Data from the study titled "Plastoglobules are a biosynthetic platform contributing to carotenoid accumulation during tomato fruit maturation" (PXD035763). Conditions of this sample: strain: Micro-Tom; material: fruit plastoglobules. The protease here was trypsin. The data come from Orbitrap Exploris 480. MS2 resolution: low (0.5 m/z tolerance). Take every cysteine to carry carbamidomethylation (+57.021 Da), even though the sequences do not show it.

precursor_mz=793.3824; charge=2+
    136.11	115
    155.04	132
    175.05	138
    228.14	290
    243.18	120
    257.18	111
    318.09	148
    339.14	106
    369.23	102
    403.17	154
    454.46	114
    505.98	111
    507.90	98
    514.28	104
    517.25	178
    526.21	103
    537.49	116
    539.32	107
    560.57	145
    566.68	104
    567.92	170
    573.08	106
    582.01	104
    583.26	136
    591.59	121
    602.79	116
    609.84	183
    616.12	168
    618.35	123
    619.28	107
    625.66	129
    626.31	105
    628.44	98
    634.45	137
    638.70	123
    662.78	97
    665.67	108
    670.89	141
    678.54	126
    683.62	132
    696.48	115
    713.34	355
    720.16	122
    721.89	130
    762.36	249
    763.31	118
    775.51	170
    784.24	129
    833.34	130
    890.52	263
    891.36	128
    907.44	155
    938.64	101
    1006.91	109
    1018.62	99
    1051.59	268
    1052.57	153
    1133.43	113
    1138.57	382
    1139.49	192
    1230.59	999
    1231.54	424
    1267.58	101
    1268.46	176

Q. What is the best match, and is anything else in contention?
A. INQPDQGAGSSQGAQK
Assignment confidence: 99%

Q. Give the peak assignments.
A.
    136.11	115 none
    155.04	132 none
    175.05	138 none
    228.14	290 b2
    243.18	120 none
    257.18	111 y2-H2O
    318.09	148 none
    339.14	106 b3-NH3
    369.23	102 none
    403.17	154 y4
    454.46	114 none
    505.98	111 none
    507.90	98 none
    514.28	104 y5-NH3
    517.25	178 none
    526.21	103 none
    537.49	116 none
    539.32	107 none
    560.57	145 none
    566.68	104 none
    567.92	170 none
    573.08	106 none
    582.01	104 none
    583.26	136 none
    591.59	121 none
    602.79	116 none
    609.84	183 none
    616.12	168 none
    618.35	123 y6
    619.28	107 none
    625.66	129 none
    626.31	105 none
    628.44	98 none
    634.45	137 none
    638.70	123 none
    662.78	97 none
    665.67	108 none
    670.89	141 none
    678.54	126 none
    683.62	132 none
    696.48	115 none
    713.34	355 none
    720.16	122 none
    721.89	130 none
    762.36	249 y8
    763.31	118 y8 isotope
    775.51	170 none
    784.24	129 precursor-H2O++
    833.34	130 y9
    890.52	263 y10
    891.36	128 y10 isotope
    907.44	155 none
    938.64	101 none
    1006.91	109 none
    1018.62	99 y11
    1051.59	268 none
    1052.57	153 none
    1133.43	113 y12
    1138.57	382 none
    1139.49	192 none
    1230.59	999 y13
    1231.54	424 y13 isotope
    1267.58	101 none
    1268.46	176 none

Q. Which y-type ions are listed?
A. y4, y6, y8, y9, y10, y11, y12 and y13.

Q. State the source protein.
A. Uncharacterized protein (LOC101267153, A0A3Q7HXG9), residues 195 to 210.

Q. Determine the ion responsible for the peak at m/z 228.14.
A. m/z 228.14 is assigned as b2, that is, the first 2 residues (IN), charge 1+.

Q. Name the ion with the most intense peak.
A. You are looking at y13 at m/z 1230.59, which corresponds to the last 13 residues (PDQGAGSSQGAQK), charge 1+.